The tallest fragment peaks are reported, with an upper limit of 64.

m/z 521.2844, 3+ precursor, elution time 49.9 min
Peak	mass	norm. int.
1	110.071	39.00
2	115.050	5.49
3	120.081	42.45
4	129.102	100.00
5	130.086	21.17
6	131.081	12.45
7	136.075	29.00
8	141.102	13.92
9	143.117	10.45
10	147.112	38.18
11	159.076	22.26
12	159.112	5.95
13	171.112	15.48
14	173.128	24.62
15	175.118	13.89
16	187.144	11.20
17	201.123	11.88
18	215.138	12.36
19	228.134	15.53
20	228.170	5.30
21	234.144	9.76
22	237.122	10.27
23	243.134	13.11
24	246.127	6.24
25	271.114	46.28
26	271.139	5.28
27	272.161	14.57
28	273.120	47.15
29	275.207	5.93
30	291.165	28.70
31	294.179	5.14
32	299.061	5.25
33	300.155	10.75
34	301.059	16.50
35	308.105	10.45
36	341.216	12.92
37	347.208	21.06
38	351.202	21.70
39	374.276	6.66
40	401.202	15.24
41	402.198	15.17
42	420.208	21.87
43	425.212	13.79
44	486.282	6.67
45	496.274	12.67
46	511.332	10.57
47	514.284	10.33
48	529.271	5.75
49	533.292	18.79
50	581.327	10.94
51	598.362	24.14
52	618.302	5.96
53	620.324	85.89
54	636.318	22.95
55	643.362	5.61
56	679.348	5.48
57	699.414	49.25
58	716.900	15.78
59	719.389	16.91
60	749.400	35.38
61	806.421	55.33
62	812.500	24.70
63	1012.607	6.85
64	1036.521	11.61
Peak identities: 129.102: y1-H2O; 620.324: y6; 806.421: y8; 147.112: y1; 291.165: y3; 159.076: b2; 420.208: y4; 130.086: y1-NH3; 533.292: y5; 719.389: y7; 401.202: b4; 402.198: y4-H2O; 272.161: b3; 496.274: b5-H2O; 131.081: a2; 581.327: y10^2+; 300.155: internal GLE; 514.284: b5; 234.144: y2
What it could be:
* TGLELK[GG]SVSLEGSK (99%)
PTMs: a diglycine remnant of ubiquitin on K6
Backbone bonds with an ion: 12 of 13
Protein match: Holliday junction recognition protein (Hjurp, Q6PG16)
Species: Mus musculus
Precursor neutral mass: 1560.831 Da

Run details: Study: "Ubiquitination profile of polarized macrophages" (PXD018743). Sample from Mus musculus. Recorded for this sample: material: macrophages; treatment: vehicle (PBS); extract: K-ε-GG ubiquitin remnant peptide enrichment. Enzymatic digestion was performed using trypsin. Instrument: Q Exactive, HCD.